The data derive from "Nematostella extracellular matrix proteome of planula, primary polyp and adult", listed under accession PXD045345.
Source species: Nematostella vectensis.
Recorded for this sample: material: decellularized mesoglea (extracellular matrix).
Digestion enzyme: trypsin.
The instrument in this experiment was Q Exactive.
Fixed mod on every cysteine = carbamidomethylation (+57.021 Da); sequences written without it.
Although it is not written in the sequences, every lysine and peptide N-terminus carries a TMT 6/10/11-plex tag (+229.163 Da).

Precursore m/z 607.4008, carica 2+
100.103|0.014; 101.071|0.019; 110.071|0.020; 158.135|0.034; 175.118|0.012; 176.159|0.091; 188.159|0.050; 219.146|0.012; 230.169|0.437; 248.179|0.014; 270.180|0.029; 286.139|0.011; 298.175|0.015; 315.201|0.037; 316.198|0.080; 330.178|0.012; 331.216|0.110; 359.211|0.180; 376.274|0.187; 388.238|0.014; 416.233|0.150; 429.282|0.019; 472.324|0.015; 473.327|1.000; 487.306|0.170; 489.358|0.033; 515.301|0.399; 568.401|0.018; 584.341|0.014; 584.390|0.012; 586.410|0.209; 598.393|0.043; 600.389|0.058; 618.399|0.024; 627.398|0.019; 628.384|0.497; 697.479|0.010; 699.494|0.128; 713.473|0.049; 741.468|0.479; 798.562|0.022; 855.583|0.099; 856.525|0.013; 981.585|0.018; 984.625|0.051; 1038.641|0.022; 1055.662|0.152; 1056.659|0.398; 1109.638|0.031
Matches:
1. EGVILPK, probability 99%
Mods: only the fixed ones | Chemical formula: C51[13C]8H102N10[15N]2O14 | Monoisotopic mass: 1212.7848 Da | Error: +1.9 ppm | Cleavages seen: 6 of 6 | Protein's organism: Nematostella vectensis
Fragment matches:
100.103|0.014 [unassigned]; 101.071|0.019 [unassigned]; 110.071|0.020 [unassigned]; 158.135|0.034 [unassigned]; 175.118|0.012 [unassigned]; 176.159|0.091 [unassigned]; 188.159|0.050 [unassigned]; 219.146|0.012 [unassigned]; 230.169|0.437 [intact tag]; 248.179|0.014 [unassigned]; 270.180|0.029 [int GVI]; 286.139|0.011 [unassigned]; 298.175|0.015 [unassigned]; 315.201|0.037 [unassigned]; 316.198|0.080 [unassigned]; 330.178|0.012 [unassigned]; 331.216|0.110 [a1]; 359.211|0.180 [b1]; 376.274|0.187 [y1]; 388.238|0.014 [a2]; 416.233|0.150 [b2]; 429.282|0.019 [unassigned]; 472.324|0.015 [unassigned]; 473.327|1.000 [y2]; 487.306|0.170 [a3]; 489.358|0.033 [unassigned]; 515.301|0.399 [b3]; 568.401|0.018 [y3-H2O]; 584.341|0.014 [unassigned]; 584.390|0.012 [unassigned]; 586.410|0.209 [y3]; 598.393|0.043 [parent-H2O^2]; 600.389|0.058 [a4]; 618.399|0.024 [unassigned]; 627.398|0.019 [unassigned]; 628.384|0.497 [b4]; 697.479|0.010 [unassigned]; 699.494|0.128 [y4]; 713.473|0.049 [a5]; 741.468|0.479 [b5]; 798.562|0.022 [y5]; 855.583|0.099 [y6]; 856.525|0.013 [unassigned]; 981.585|0.018 [unassigned]; 984.625|0.051 [unassigned]; 1038.641|0.022 [unassigned]; 1055.662|0.152 [unassigned]; 1056.659|0.398 [unassigned]; 1109.638|0.031 [unassigned]